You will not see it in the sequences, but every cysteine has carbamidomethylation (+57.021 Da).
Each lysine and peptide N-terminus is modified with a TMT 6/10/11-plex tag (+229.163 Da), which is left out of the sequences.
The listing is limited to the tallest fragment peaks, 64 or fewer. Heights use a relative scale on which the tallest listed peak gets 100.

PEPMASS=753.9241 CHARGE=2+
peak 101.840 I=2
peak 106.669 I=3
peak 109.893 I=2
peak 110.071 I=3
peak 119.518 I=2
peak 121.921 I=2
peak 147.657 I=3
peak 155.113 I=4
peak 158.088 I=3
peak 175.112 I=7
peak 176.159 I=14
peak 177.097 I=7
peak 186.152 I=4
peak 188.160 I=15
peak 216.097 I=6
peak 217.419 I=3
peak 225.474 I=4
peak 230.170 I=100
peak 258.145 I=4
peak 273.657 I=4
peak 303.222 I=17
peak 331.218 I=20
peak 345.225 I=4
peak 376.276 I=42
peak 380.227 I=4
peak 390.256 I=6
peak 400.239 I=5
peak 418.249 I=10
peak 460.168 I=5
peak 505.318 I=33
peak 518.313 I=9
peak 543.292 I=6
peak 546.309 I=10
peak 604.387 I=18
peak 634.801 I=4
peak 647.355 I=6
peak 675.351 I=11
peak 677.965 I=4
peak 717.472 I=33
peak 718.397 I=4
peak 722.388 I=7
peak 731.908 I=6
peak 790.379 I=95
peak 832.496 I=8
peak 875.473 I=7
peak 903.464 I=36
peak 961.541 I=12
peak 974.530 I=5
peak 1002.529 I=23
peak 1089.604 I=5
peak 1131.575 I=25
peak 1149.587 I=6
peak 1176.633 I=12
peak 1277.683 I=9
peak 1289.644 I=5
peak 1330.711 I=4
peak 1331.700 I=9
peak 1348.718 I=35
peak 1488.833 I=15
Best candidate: TSQEDLVEK
Confidence in the match: 99%
Lower-ranked matches: nothing close
Modified residues: only the fixed ones
Elemental formula: C59[13C]8H113N13[15N]2O23
Monoisotopic mass: 1505.8343 Da
Mass error: -0.4 ppm
Share of listed intensity explained: 73%
Bonds covered: 8 of 8
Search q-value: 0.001
Source protein: Complement factor I (CFI, P05156)
Organism: Homo sapiens
Observed mass: 1505.834 Da
Identified fragments: 376.276 is y1, 505.318 is y2, 604.387 is y3, 717.472 is y4, 832.496 is y5, 961.541 is y6, 1089.604 is y7, 1176.633 is y8, 331.218 is b1, 418.249 is b2, 546.309 is b3, 675.351 is b4, 790.379 is b5, 903.464 is b6, 1002.529 is b7, 1131.575 is b8, 400.239 is b2-H2O, 303.222 is a1, 390.256 is a2, 518.313 is a3, 647.355 is a4, 875.473 is a6, 974.530 is a7, 216.097 is int SQ, 460.168 is int SQED, 230.170 is intact tag

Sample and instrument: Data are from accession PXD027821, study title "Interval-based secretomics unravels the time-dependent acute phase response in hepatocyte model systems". Species of origin: Homo sapiens. Protein digestion was performed with trypsin. The measurements were made on Q Exactive.